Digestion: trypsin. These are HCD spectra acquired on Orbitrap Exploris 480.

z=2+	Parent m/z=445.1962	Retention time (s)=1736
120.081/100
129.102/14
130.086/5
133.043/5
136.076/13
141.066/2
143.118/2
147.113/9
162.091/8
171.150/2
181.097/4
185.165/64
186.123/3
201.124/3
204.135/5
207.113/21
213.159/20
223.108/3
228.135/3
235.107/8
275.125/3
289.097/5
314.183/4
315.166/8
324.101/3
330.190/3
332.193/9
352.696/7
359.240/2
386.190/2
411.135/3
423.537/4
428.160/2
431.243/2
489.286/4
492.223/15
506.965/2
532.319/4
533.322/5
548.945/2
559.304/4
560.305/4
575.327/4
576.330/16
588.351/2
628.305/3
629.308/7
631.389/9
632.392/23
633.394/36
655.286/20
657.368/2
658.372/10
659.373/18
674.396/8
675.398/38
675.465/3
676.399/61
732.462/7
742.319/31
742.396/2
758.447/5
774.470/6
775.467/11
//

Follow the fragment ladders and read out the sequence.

Precursor m/z 445.1962 at 2+ works out to 888.378 Da neutral mass.

Here is the y series, read from the C-terminus and starting from water plus a proton (19.018):
y1 147.113: +128.095 = K
y2 204.135: +57.022 = G
y3 332.193: +128.058 = Q
y4 492.223: +160.030 = C(+57.02)
y5 655.286: +163.063 = Y
y6 742.319: +87.033 = S
Step from the last y ion to MH+: 147.07 = F

The matching peptide is FSYC[Carbamidomethyl]QGK; 888.380 Da is its calculated mass.

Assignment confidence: 0.99
Assignments: 120.081 imm. F | 129.102 y(1)-H2O+ | 130.086 y(1)-NH3+ | 133.043 imm. C(cam) | 136.076 imm. Y | 147.113 y(1)+ | 186.123 y(2)-H2O+ | 204.135 y(2)+ | 207.113 a(2)+ | 235.107 b(2)+ | 314.183 y(3)-H2O+ | 315.166 y(3)-NH3+ | 332.193 y(3)+ | 411.135 internal-SYC[Carbamidomethyl] | 492.223 y(4)+ | 655.286 y(5)+ | 742.319 y(6)+